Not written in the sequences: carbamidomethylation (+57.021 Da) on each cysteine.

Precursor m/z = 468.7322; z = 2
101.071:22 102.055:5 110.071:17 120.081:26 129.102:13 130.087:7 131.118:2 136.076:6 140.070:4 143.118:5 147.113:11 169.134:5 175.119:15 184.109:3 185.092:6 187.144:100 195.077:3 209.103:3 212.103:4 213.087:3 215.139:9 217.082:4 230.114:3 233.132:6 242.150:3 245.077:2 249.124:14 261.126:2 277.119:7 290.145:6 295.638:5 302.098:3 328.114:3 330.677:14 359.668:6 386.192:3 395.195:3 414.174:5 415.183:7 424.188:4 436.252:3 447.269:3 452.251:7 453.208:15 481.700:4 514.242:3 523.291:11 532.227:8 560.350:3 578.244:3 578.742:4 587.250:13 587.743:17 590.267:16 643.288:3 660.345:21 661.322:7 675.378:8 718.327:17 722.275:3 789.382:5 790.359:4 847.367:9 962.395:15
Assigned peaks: 147.11 is y(1) +K | 452.25 is y(4) +TGF | 523.29 is y(5) +A | 660.35 is y(6) +H | 330.68 is y(6)^2 | 789.38 is y(7) +E | 395.20 is y(7)^2 | 277.12 is b(2) +FE | 414.17 is b(3) +H | 643.29 is b(6) +ATG | 790.36 is b(7) +F | 129.10 is y(1)-H2O | 130.09 is y(1)-NH3 | 386.19 is y(7)-H2O^2 | 249.12 is a(2) | 212.10 is int(ATG-H2O) | 230.11 is int(ATG) | 102.06 is Imm-E | 110.07 is Imm-H | 120.08 is Imm-F
Proposed peptide: FEHATGFK (prob. 99%)
PTMs: none | Chemical formula: C44H61N11O12 | Monoisotopic mass: 935.4501 Da | Matched intensity: 32% | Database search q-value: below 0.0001 | Observed mass: 935.450 Da
Likely also present: TLQTDEGAHYDR (3+, m/z 469.22): 175.12 is y(1) | 215.14 is b(2) | 290.15 is y(2) | 453.21 is y(3) | 590.27 is y(4) | 718.33 is y(6) | 847.37 is y(7) | 962.40 is y(8)

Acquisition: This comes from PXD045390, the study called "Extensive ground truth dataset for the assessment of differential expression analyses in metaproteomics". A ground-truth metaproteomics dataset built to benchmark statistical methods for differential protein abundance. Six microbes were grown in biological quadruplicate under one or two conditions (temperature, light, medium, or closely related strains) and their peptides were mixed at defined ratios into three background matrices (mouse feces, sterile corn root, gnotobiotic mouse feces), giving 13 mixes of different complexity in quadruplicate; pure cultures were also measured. The enzyme used for digestion was trypsin. Acquired on Orbitrap Exploris 480 with HCD.